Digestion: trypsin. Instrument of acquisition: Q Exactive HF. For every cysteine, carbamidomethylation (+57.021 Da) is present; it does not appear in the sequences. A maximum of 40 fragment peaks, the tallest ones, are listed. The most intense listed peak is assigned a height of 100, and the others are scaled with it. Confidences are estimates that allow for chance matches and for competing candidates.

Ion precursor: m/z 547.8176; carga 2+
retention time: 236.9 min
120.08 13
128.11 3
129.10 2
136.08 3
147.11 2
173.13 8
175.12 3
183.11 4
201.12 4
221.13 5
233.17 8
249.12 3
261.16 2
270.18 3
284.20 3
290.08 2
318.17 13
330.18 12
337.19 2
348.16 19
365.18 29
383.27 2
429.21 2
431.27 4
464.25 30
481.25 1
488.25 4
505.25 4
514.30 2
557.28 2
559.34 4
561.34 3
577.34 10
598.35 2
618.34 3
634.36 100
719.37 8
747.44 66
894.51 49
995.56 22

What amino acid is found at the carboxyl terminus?
K, that is, lysine.

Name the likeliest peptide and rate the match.
VTFLGLVW[Dioxidation]K 90%

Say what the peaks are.
120.08: imm F; 129.10: y1-H2O+; 147.11: y1+; 173.13: a2+; 183.11: b2-H2O+; 201.12: b2+; 221.13: int TF-CO; 233.17: int FL-CO; 249.12: int TF; 261.16: int FL; 270.18: int GLV; 284.20: int LGL; 330.18: b3-H2O+; 348.16: y2-NH3+; 365.18: y2+; 383.27: int LGLV; 431.27: int FLGL; 464.25: y3+; 488.25: int GLVW[Dioxidation]; 577.34: y4+; 634.36: y5+; 747.44: y6+; 894.51: y7+; 995.56: y8+